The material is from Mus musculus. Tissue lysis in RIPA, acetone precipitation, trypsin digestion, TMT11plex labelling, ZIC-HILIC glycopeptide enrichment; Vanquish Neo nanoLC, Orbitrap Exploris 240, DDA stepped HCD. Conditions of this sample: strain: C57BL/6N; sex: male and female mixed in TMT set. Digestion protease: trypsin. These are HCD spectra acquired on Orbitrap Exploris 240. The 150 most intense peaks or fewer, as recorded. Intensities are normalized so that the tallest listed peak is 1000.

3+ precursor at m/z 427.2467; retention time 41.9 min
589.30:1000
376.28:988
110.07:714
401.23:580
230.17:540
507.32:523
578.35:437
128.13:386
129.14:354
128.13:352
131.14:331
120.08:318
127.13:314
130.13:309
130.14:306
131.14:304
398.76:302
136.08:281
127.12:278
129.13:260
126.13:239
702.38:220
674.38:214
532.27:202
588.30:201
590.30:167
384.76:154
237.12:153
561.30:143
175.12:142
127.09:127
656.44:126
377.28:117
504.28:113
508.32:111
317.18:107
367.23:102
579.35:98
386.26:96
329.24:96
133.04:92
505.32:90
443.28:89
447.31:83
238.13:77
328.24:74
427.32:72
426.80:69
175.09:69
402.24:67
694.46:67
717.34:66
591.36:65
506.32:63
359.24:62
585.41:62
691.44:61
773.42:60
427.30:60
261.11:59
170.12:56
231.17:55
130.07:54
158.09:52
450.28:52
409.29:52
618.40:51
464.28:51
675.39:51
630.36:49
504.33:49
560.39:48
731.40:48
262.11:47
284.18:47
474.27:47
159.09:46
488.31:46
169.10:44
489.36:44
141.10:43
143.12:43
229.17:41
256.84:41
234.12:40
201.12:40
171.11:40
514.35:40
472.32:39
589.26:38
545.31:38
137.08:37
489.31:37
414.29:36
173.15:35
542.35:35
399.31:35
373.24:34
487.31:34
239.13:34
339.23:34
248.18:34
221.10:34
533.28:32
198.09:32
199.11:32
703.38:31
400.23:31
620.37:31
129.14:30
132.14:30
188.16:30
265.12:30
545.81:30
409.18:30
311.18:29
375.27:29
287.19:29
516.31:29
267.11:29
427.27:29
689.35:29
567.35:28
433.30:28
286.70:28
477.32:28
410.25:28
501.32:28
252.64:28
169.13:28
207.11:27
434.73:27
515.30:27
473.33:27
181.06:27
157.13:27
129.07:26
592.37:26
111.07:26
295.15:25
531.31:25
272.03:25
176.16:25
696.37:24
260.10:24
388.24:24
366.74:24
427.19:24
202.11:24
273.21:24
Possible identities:
1. [TMT6plex]-GNMGLAMK[TMT6plex] (prob. 0.99)
Elemental formula: C49[13C]8H100N12[15N]2O14S2; Theoretical neutral mass: 1278.7194 Da; Precursor error: -0.9 ppm; Share of listed intensity explained: 57%; Bond coverage: 7 of 7; Source protein: Sterol carrier protein 2 (Scp2, P32020); Protein positions: 527-534; Observed mass: 1278.718 Da; Cleavage: one end was not made by the enzyme
Peaks accounted for:
126.13,reporter ion
127.12,reporter ion
127.13,reporter ion
128.13,reporter ion
128.13,reporter ion
129.13,reporter ion
129.14,reporter ion
129.14,reporter ion
130.13,reporter ion
130.14,reporter ion
131.14,reporter ion
131.14,reporter ion
132.14,reporter ion 13C
230.17,cleaved tag
231.17,cleaved tag 13C
287.19,b1
373.24,a2
376.28,y1
377.28,y1 13C
401.23,b2
402.24,b2 13C
504.28,a3
507.32,y2
508.32,y2 13C
532.27,b3
533.28,b3 13C
561.30,a4
578.35,y3
579.35,y3 13C
589.30,b4
590.30,b4 13C
674.38,a5
675.39,a5 13C
691.44,y4
702.38,b5
703.38,b5 13C
773.42,b6